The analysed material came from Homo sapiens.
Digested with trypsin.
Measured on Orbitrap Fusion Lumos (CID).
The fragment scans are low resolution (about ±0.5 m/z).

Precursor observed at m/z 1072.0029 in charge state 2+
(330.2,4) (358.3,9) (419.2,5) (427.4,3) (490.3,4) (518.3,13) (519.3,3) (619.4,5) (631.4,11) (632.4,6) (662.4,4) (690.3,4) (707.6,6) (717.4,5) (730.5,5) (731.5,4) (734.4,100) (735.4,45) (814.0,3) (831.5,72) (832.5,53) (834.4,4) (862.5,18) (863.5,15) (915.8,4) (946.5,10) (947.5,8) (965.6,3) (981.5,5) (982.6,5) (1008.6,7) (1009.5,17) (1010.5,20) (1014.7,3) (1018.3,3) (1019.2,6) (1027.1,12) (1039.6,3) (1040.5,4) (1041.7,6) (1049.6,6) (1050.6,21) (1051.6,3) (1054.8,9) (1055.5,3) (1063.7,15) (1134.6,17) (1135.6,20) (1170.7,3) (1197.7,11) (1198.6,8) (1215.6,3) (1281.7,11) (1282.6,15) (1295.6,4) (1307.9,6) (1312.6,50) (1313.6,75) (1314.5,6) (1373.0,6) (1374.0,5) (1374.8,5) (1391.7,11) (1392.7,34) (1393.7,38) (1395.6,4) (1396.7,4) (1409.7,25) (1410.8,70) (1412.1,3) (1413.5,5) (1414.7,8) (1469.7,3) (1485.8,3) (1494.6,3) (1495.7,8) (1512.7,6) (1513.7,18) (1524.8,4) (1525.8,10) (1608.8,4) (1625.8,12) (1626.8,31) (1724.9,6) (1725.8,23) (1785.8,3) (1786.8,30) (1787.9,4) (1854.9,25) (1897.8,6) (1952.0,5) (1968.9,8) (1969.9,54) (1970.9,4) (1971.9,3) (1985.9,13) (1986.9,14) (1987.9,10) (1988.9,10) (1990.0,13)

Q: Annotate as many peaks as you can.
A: 330.2 (a1), 358.3 (b1), 419.2 (y3), 490.3 (a2), 518.3 (y4 or b2), 619.4 (b3), 631.4 (y5), 717.4 (b4-NH3), 730.5 (y6), 734.4 (b4), 735.4 (b4 isotope), 831.5 (y7), 834.4 (a5), 862.5 (b5), 946.5 (y8), 947.5 (y8 isotope), 981.5 (a6), 1009.5 (b6), 1049.6 (b7-NH3), 1134.6 (y10), 1197.7 (b8), 1198.6 (b8 isotope), 1281.7 (y11), 1295.6 (b9-NH3), 1312.6 (b9), 1391.7 (y12-H2O), 1392.7 (y12-NH3), 1395.6 (b10-H2O), 1396.7 (b10-NH3), 1409.7 (y12), 1495.7 (b11-NH3), 1512.7 (b11), 1524.8 (y13), 1625.8 (y14 or b12), 1724.9 (b13), 1785.8 (y15), 1952.0 (b15-NH3), 1968.9 (b15)

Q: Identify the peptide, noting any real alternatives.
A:
* [TMT6plex]-QC[Carbamidomethyl]TDQFGMDTVLVEDR - near certain, 99%

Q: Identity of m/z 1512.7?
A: Peak at m/z 1512.7, assigned b11: the first 11 residues (QCTDQFGMDTV), charge 1+.